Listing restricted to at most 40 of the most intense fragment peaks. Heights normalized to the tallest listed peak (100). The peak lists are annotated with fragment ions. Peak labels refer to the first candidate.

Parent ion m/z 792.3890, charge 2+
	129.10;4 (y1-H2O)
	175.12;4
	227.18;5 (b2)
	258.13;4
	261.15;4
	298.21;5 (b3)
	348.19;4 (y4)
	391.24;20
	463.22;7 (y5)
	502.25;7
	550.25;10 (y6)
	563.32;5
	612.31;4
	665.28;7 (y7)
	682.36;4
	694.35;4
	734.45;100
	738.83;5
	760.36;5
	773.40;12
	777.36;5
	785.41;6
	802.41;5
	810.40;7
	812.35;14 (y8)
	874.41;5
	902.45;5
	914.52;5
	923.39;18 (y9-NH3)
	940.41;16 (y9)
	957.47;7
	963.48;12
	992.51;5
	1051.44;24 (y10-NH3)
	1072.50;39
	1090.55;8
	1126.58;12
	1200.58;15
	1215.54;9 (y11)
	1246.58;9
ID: LLAAFQQFDSDGSGK
Probability correct: 99%
Close rivals: none found
PTMs: none
Molecular formula: C70H106N18O24
Organism: Toxoplasma gondii

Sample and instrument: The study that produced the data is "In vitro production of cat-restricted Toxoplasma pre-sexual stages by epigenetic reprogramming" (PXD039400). The study's record names Homo sapiens and Toxoplasma gondii RH. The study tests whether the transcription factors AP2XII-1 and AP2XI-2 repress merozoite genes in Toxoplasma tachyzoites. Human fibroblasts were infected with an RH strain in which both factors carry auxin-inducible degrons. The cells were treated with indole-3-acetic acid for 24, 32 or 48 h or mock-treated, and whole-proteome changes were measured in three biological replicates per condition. Experimental condition: strain: RH AP2XII-1 mAID / AP2XI-2 mAID; material: infected human foreskin fibroblast cells; genotype: AP2XII-1 and AP2XI-2 conditional double knockdown (auxin-inducible degron); treatment: indole-3-acetic acid (AP2 depletion); time: 48 h; medium: DMEM with 10% fetal bovine serum. Digestion: trypsin. The spectra were recorded on Q Exactive HF.